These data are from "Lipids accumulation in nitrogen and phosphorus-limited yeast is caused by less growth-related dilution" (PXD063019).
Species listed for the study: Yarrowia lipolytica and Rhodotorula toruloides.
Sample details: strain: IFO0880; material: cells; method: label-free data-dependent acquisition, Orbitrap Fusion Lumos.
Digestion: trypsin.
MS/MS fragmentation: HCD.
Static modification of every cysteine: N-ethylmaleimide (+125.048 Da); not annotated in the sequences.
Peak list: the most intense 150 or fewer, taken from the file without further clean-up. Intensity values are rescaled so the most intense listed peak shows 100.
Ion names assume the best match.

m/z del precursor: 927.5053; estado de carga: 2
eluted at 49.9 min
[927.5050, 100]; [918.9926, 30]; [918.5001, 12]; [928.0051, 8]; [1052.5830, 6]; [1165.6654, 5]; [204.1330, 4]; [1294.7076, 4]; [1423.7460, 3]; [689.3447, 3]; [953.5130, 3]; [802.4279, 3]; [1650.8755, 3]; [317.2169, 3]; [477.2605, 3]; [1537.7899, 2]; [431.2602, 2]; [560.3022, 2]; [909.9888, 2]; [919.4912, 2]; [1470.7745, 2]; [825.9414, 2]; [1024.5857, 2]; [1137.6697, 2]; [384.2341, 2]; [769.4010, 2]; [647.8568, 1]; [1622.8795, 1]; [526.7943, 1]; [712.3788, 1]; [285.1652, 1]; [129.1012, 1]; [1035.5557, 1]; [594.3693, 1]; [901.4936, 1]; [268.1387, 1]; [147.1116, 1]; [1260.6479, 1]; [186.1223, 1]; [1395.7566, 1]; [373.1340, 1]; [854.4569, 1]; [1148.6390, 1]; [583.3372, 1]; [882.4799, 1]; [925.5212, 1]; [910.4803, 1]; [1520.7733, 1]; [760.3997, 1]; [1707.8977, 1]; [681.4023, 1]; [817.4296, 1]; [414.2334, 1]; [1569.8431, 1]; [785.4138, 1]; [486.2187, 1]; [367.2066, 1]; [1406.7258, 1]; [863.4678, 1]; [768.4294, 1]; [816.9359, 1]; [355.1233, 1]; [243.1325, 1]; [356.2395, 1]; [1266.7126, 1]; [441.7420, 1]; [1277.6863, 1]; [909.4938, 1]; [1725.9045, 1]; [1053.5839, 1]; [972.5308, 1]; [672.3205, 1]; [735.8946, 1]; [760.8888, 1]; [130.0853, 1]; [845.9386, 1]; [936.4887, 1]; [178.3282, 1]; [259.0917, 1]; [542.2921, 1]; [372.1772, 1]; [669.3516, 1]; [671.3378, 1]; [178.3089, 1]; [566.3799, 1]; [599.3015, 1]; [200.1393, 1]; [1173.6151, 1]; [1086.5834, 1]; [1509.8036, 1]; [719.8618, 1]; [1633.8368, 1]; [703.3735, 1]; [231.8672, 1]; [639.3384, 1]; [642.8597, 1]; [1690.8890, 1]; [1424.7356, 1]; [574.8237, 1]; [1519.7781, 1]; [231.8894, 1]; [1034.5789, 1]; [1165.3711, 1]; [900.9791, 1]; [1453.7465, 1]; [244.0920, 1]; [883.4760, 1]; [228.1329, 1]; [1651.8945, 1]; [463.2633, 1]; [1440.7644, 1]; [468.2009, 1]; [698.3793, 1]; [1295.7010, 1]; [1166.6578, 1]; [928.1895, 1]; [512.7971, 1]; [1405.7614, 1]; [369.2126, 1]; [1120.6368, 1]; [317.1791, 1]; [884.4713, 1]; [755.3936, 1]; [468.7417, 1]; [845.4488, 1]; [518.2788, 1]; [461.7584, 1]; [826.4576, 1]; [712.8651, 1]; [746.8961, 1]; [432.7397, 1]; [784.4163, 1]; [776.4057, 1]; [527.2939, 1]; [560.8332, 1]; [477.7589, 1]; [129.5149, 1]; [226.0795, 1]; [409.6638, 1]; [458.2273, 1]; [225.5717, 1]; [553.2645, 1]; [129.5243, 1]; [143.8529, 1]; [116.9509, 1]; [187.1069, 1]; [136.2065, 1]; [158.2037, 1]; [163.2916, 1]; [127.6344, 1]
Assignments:
y1 +K	147.1116
y2 +G	204.1330
y3 +L	317.2169
y4 +N	431.2602
y5 +E	560.3022
y6 +E	689.3447
y7 +I	802.4279
y8 +V	901.4936
y9 +A	972.5308
y10 +N	1086.5834
y11 +S	1173.6151
y12 +S	1260.6479
y14 +PL	1470.7745
y14++	735.8946
y15 +V	1569.8431
y16++ +R	863.4678
b2 +QR	285.1652
b3 +V	384.2341
b5 +PL	594.3693
b6 +S	681.4023
b7 +S	768.4294
b8 +N	882.4799
b8++	441.7420
b9 +A	953.5130
b9++	477.2605
b10 +V	1052.5830
b10++	526.7943
b11 +I	1165.6654
b11++	583.3372
b12 +E	1294.7076
b12++	647.8568
b13 +E	1423.7460
b13++	712.3788
b14 +N	1537.7899
b14++	769.4010
b15 +L	1650.8755
b15++	825.9414
b16 +G	1707.8977
b16++	854.4569
y1-H2O	129.1012
y1-NH3	130.0853
y2-H2O	186.1223
y2-NH3	187.1069
y4-NH3	414.2334
y5-H2O	542.2921
y6-H2O	671.3378
y6-NH3	672.3205
y7-H2O	784.4163
y14-NH3	1453.7465
b2-NH3	268.1387
b3-NH3	367.2066
b8-H2O++	432.7397
b9-NH3	936.4887
b10-H2O	1034.5789
b10-NH3	1035.5557
b10-NH3++	518.2788
b11-NH3	1148.6390
b11-NH3++	574.8237
b12-NH3	1277.6863
b12-NH3++	639.3384
b13-NH3	1406.7258
b13-H2O++	703.3735
b14-H2O	1519.7781
b14-NH3	1520.7733
b14-H2O++	760.3997
b14-NH3++	760.8888
b15-NH3	1633.8368
b15-H2O++	816.9359
b15-NH3++	817.4296
b16-H2O++	845.4488
b16-NH3++	845.9386
a3	356.2395
a9	925.5212
a10	1024.5857
a11	1137.6697
a12	1266.7126
a13	1395.7566
a14	1509.8036
a15	1622.8795
precursor-H2O++	918.5001
precursor-NH3++	918.9926
precursor++	927.5050
internal NL-CO	200.1393
internal EN-H2O	226.0795
internal NL	228.1329
internal IE	243.1325
internal EN	244.0920
internal EE	259.0917
internal EEN-H2O	355.1233
internal IEE	372.1772
internal EEN	373.1340
internal IEEN	486.2187
b9++ 13C	477.7589
b10++ 13C	527.2939
b8 13C	883.4760
b8 13C2	884.4713
precursor-NH3++ 13C	919.4912
precursor++ 13C	928.0051
b10 13C	1053.5839
b12 13C	1295.7010
Suggested sequence: QRVPLSSNAVIEENLGK, probability 0.99
PTMs: none | Formula: C79H136N24O27 | Monoisotopic mass: 1853.0007 Da | Precursor error: -2.5 ppm | Cleavages seen: 15 of 16 | Residues whose order the peaks leave open: P4-L5